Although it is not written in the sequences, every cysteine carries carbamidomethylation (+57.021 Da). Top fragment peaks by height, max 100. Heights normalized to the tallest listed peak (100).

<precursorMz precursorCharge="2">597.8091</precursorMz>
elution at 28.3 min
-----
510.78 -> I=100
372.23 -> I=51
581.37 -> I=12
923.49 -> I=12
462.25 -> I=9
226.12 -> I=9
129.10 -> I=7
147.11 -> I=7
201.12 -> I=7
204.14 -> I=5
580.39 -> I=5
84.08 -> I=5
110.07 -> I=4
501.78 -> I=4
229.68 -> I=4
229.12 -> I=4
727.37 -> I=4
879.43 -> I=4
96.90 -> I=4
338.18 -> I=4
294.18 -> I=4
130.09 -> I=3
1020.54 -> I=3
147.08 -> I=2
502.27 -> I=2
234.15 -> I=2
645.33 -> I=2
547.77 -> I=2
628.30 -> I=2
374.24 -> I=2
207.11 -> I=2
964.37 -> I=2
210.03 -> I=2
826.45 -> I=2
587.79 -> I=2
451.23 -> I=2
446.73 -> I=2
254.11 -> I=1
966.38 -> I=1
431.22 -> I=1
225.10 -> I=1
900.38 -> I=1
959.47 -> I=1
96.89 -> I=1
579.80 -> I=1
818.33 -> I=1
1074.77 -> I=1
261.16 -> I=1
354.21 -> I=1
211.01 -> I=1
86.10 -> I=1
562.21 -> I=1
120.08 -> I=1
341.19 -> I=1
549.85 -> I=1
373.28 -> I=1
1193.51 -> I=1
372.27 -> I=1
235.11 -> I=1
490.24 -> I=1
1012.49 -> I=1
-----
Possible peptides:
* SSPPVVDTAHGK | 99%
Chemical formula: C51H83N15O18
Mass error: -0.3 ppm
Share of listed intensity explained: 55%
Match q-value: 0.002
From protein: Carboxylesterase 1F (Ces1f, Q91WU0)
Location: 21-32
Organism: Mus musculus
Termini: one end was not made by the enzyme
Stretches of unproven order: D7-A9
Matched peaks: [(510.78, "y10²⁺"), (923.49, "y9"), (462.25, "y9²⁺"), (129.10, "y1-H2O"), (147.11, "y1"), (204.14, "y2"), (84.08, "immonium K-NH3"), (110.07, "immonium H"), (501.78, "y10-H2O²⁺"), (727.37, "y7"), (294.18, "PPV internal"), (130.09, "y1-NH3"), (1020.54, "y10"), (147.08, "a2"), (502.27, "y10-NH3²⁺"), (628.30, "y6"), (826.45, "y8"), (254.11, "b3-H2O"), (341.19, "y3")]

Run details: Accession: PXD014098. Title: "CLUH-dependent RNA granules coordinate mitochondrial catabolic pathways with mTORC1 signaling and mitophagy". Material from Mus musculus was analysed. The sample: material: primary hepatocytes; genotype: liver-specific Cluh knockout. Digestion of the proteins employed trypsin. Acquired on Q Exactive with HCD.